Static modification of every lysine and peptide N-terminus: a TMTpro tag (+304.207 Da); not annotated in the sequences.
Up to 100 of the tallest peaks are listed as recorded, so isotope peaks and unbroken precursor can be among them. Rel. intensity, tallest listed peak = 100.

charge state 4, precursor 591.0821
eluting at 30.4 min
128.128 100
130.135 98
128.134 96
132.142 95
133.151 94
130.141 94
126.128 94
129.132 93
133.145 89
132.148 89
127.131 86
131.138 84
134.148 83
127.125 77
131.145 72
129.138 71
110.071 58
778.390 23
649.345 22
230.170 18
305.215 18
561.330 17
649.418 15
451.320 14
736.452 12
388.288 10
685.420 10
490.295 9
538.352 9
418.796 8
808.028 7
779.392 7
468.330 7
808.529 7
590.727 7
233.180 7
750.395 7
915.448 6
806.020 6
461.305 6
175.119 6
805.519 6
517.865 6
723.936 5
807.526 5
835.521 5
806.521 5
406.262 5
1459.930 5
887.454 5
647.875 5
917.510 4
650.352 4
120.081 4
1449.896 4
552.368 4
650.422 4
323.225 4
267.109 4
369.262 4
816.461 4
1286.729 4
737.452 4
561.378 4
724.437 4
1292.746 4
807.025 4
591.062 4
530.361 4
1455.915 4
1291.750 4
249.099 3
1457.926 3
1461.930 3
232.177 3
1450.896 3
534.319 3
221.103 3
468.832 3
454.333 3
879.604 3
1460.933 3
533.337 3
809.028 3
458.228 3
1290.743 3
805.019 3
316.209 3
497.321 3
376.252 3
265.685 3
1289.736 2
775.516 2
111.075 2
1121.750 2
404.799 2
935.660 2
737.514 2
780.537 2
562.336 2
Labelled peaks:
- tag reporter, 128.128
- tag reporter, 130.135
- tag reporter, 128.134
- tag reporter, 132.142
- tag reporter, 133.151
- tag reporter, 130.141
- tag reporter, 126.128
- tag reporter, 129.132
- tag reporter, 133.145
- tag reporter, 132.148
- tag reporter, 127.131
- tag reporter, 131.138
- tag reporter, 134.148
- tag reporter, 127.125
- tag reporter, 131.145
- tag reporter, 129.138
- imm. H, 110.071
- b4, 778.390
- b3, 649.345
- cleaved tag, 305.215
- y1, 451.320
- y3, 685.420
- y2, 538.352
- b4+i, 779.392
- a4, 750.395
- b5, 915.448
- y7(2+), 723.936
- b1, 406.262
- a5, 887.454
- y5, 917.510
- b3+i, 650.352
- imm. F, 120.081
- y4, 816.461
- y7(2+)+i, 724.437
- b2, 534.319
- b5(2+), 458.228
- imm. H+i, 111.075
Proposed sequence: TQDEHPKTMFSK
Confidence: almost certain, 99%
Molecular formula: C86[13C]21H172N20[15N]6O30S | Theoretical neutral mass: 2360.2980 Da | Mass error: +0.5 ppm | Share of listed intensity explained: 84% | Cleavages seen: 10 of 11 | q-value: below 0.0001 | Protein match: Set1/Ash2 histone methyltransferase complex subunit ASH2 (ASH2L, Q9UBL3) | Position in protein: 182-193 | Measured neutral mass: 2360.299 Da

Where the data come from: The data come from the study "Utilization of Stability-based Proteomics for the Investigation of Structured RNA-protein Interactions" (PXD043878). The sample comes from Homo sapiens. Recorded for this sample: strain: LNCaP; material: nuclear lysate. For digestion, trypsin was used. Which instrument and fragmentation? Orbitrap Exploris 480 and HCD.